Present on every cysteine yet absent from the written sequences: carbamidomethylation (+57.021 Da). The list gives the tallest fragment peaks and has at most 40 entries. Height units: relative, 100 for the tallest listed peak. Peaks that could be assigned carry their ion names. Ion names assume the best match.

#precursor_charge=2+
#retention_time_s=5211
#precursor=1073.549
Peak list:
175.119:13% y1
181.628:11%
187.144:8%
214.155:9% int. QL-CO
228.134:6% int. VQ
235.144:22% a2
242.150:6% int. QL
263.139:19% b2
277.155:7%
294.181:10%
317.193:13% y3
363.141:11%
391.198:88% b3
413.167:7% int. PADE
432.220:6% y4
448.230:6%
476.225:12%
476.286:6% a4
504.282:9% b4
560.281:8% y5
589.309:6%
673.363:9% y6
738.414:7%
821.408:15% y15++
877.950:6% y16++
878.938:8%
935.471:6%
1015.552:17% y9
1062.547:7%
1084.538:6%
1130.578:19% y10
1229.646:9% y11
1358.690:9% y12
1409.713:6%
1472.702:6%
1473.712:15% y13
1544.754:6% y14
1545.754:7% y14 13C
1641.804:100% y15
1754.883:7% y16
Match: YVQLPADEVDTQLLQDAAR picked at isotope +1, probable
Modifications: none
Formula: C93H149N25O33
Theoretical neutral mass: 2144.0750 Da
Share of listed intensity explained: 79%
Bond coverage: 14 of 18
Measured neutral mass: 2145.083 Da (M+1 peak)

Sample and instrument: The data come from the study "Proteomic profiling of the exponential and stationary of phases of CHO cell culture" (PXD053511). The sample originates from Cricetulus griseus. Enzymatic digestion was performed using trypsin. Data were collected with HCD fragmentation on Orbitrap Eclipse.